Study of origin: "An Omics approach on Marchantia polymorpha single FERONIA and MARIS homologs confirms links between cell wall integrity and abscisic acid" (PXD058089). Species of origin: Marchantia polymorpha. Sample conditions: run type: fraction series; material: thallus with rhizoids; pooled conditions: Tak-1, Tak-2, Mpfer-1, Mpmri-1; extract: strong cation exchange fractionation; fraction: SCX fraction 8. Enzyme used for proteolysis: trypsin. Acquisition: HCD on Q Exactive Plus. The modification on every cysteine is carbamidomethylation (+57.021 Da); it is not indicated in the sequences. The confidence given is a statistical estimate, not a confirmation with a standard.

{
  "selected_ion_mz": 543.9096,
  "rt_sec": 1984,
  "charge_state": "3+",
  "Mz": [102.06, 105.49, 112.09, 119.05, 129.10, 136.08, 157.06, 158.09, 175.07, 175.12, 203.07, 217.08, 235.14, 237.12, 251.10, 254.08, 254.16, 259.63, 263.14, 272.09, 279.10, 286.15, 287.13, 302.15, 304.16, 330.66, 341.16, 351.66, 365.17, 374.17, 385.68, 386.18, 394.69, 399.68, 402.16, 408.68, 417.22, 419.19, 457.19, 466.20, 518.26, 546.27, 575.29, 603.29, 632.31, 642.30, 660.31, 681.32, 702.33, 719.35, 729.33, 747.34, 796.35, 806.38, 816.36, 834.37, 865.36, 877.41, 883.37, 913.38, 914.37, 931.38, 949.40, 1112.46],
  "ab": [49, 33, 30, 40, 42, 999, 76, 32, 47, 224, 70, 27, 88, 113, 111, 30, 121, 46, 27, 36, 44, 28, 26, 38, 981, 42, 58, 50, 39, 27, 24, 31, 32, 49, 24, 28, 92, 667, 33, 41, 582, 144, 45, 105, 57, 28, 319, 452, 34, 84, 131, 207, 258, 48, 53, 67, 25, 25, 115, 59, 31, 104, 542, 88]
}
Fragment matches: y1 = 175.12; y2 = 304.16; y3 = 419.19; y4 = 518.26; y4^2 = 259.63; y5 = 681.32; y5^2 = 341.16; y6 = 796.35; y7 = 883.37; b2 = 254.16; b3 = 417.22; b4 = 546.27; b5 = 603.29; b5^2 = 302.15; b6 = 660.31; b6^2 = 330.66; b7 = 747.34; b7^2 = 374.17; b8 = 834.37; b9 = 949.40; b10 = 1112.46; y1-17 = 158.09; y2-18 = 286.15; y2-17 = 287.13; y3-17 = 402.16; y7-18 = 865.36; b6-18 = 642.30; b7-18 = 729.33; b7-18^2 = 365.17; b8-18 = 816.36; b8-18^2 = 408.68; b9-18 = 931.38; b9-18^2 = 466.20; a6 = 632.31; a7 = 719.35; a8 = 806.38; int SS-18 = 157.06; int SS = 175.07; int SD = 203.07; int YV-28 = 235.14; int DY-28 = 251.10; int YV = 263.14; int DY = 279.10; immonium E = 102.06; immonium R-17 = 112.09; immonium Y = 136.08
Rank 1: RPYEGGSSDYVDER (prob. 99%)
Calculated monoisotopic mass: 1628.7067 Da | Precursor error: +0.2 ppm | Bonds covered: 12 of 13 | Protein: Uncharacterized protein (AXG93_203s1140, A0A176VIS7) | Protein positions: 298-311 | Taxon: Marchantia polymorpha | Neutral mass: 1628.707 Da